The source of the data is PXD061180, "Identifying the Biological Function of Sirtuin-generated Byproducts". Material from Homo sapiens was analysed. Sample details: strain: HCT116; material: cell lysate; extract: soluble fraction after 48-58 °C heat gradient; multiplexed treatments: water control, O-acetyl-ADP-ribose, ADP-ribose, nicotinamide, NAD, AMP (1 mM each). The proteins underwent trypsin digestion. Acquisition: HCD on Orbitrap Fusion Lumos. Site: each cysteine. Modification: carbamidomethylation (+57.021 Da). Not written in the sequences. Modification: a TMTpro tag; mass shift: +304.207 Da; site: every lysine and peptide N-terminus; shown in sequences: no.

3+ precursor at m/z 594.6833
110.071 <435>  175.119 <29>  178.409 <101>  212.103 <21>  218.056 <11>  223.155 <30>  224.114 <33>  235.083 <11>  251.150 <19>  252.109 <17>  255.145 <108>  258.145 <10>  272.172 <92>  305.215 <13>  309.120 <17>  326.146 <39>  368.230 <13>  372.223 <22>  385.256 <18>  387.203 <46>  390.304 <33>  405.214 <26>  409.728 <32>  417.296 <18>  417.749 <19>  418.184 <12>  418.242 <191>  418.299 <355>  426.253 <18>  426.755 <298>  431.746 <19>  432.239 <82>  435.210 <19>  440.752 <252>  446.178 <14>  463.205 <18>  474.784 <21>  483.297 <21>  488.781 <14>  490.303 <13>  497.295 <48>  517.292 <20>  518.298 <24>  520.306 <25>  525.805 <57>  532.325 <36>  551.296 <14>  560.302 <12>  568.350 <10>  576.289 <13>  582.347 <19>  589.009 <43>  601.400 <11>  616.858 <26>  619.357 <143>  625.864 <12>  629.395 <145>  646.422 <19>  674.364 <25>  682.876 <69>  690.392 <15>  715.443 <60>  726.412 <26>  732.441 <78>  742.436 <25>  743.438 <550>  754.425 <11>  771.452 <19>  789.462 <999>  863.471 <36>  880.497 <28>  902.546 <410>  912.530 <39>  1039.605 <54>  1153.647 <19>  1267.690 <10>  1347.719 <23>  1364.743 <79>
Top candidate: LPNNHIGISFIPR - 99%
Mods: only the fixed ones
Molecular formula: C76[13C]7H133N21[15N]2O20
Theoretical neutral mass: 1781.0273 Da
Matched intensity: 82%
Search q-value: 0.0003
Protein's organism: Homo sapiens
Measured neutral mass: 1781.028 Da
Order not fixed by the main ion series: none
What each peak is: y1 = 175.119, y2 = 272.172, y3 = 385.256, y4 = 532.325, y5 = 619.357, y6 = 732.441, y7 = 789.462, y8 = 902.546, y9 = 1039.605, y9 2+ = 520.306, y10 = 1153.647, y11 = 1267.690, y12 = 1364.743, y12 2+ = 682.876, b1 = 418.299, b3 = 629.395, b4 = 743.438, b5 = 880.497, b5 2+ = 440.752, b6 2+ = 497.295, b7 2+ = 525.805, b8 2+ = 582.347, b9 2+ = 625.864, y2-NH3 = 255.145, y3-NH3 = 368.230, y7-H2O = 771.452, y12-NH3 = 1347.719, y12-NH3 2+ = 674.364, b4-NH3 = 726.412, b5-NH3 = 863.471, b5-H2O 2+ = 431.746, b5-NH3 2+ = 432.239, b6-NH3 2+ = 488.781, b7-NH3 2+ = 517.292, b9-H2O 2+ = 616.858, b10-H2O 2+ = 690.392, a1 = 390.304, a3 = 601.400, a4 = 715.443, prec-NH3 3+ = 589.009, internal-PN = 212.103, internal-HI-CO = 223.155, internal-NH-CO = 224.114, internal-HI = 251.150, internal-NH = 252.109, internal-GIS = 258.145, internal-PNN = 326.146, internal-GISF = 405.214, internal-PNNH = 463.205, internal-PNNHI = 576.289, immonium H = 110.071, tag ion = 305.215